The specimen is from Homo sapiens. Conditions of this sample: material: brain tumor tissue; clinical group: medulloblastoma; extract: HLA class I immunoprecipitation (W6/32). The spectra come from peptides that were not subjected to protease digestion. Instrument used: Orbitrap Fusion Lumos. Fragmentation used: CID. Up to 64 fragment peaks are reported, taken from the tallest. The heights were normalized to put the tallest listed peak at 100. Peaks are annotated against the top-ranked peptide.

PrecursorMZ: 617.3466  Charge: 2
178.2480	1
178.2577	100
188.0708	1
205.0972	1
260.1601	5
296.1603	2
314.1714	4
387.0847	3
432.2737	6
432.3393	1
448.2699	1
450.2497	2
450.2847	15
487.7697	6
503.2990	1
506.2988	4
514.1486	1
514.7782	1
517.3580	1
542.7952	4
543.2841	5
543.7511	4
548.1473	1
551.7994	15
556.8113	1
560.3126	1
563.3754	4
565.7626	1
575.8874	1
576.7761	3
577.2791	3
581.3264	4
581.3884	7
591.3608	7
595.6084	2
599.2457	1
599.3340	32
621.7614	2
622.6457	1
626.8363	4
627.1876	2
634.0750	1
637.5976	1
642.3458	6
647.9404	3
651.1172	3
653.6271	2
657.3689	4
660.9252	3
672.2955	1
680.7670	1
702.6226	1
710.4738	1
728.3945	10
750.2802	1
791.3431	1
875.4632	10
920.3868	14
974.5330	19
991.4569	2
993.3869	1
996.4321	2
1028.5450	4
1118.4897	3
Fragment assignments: y(2) +QL = 260.1601 | y(4) +FV = 506.2988 | b(7) = 728.3945 | b(8) +F = 875.4632 | b(9) +V = 974.5330 | b(9)^2 = 487.7697 | b(10)^2 +Q = 551.7994 | b(10)-H2O^2 = 542.7952 | b(10)-NH3^2 = 543.2841
Rank 1: KSIDNGIFVQL
Assignment confidence: high, 90%
PTMs: none
Elemental formula: C56H92N14O17
Calculated monoisotopic mass: 1232.6765 Da
Precursor mass error: +1.7 ppm
Intensity explained: 22%
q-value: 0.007
Species: Homo sapiens
Observed mass: 1232.679 Da
Order not fixed by the main ion series: K1-I7